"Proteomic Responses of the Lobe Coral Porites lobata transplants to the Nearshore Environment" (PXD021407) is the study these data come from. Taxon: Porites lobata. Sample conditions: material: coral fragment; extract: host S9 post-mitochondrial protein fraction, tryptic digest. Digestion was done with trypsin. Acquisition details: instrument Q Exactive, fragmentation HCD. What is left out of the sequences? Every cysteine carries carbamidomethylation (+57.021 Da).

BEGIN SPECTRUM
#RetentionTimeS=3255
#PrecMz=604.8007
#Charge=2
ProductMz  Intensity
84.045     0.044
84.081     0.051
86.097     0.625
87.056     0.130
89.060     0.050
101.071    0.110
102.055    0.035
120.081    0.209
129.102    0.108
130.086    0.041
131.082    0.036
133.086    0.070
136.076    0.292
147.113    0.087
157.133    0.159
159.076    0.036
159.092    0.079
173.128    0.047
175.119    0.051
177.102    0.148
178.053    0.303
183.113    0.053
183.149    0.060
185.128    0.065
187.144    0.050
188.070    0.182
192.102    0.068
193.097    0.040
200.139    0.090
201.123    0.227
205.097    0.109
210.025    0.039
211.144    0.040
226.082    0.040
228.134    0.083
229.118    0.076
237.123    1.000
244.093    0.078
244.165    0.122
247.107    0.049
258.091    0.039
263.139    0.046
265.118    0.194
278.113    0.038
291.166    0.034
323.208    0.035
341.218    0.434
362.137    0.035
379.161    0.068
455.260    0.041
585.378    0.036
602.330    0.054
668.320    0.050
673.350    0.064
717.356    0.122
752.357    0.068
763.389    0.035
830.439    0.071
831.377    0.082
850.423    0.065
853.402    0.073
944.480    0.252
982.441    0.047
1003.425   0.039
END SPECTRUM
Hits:
1. TYNLDFNPPK: 99%
Elemental formula: C56H81N13O17; Theoretical neutral mass: 1207.5873 Da; Precursor error: -0.4 ppm; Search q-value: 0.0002; Protein's organism: Porites lobata; Precursor neutral mass: 1207.587 Da; Residues the ladder does not order: T1-Y2
What each peak is: imm. K-NH3 = 84.081 | imm. L/I = 86.097 | imm. N = 87.056 | imm. F = 120.081 | y1-H2O = 129.102 | y1-NH3 = 130.086 | imm. Y = 136.076 | y1 = 147.113 | internal-NL-CO = 200.139 | internal-LD-CO = 201.123 | internal-NL = 228.134 | internal-LD = 229.118 | a2 = 237.123 | y2 = 244.165 | b2-H2O = 247.107 | b2 = 265.118 | internal-YN = 278.113 | y3-H2O = 323.208 | y3 = 341.218 | b3-NH3 = 362.137 | b3 = 379.161 | y4 = 455.260 | y5 = 602.330 | y6 = 717.356 | y7 = 830.439 | y8 = 944.480